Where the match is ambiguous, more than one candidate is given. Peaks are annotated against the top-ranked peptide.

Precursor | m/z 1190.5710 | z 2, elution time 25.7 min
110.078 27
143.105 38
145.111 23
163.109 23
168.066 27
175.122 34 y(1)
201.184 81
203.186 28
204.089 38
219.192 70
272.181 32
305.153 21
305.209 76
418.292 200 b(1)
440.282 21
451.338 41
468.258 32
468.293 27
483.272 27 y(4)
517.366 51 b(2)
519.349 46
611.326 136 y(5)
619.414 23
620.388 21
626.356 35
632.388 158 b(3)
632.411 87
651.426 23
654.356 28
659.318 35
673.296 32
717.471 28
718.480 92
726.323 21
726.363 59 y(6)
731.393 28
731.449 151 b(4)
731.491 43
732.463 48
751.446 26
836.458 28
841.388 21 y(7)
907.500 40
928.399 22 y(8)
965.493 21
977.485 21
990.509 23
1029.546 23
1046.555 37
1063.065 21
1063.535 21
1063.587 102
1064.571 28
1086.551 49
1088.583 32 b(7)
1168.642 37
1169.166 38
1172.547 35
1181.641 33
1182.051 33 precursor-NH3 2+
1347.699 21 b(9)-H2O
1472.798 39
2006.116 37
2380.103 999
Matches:
  [iTRAQ8plex]-LVDVPEMNYSSDDQPNPR (99%)
Mods: an iTRAQ 8-plex tag on the N-terminus; Calculated mass: 2379.1319 Da; Intensity explained: 25%; Bond coverage: 11 of 17; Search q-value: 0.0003; Precursor neutral mass: 2379.127 Da; Residues whose order the peaks leave open: P5-M7, N8-S10, P15-P17

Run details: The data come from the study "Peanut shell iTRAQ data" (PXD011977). In terms of species, the sample is from Arachis hypogaea. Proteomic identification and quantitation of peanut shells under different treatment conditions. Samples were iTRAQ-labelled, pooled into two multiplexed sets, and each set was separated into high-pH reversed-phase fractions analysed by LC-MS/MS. Sample conditions: run type: fraction series; material: shell; extract: high-pH reversed-phase peptide fraction; itraq channels: mixed treatment conditions. Cleavage enzyme: trypsin. Spectrometer: TripleTOF 5600.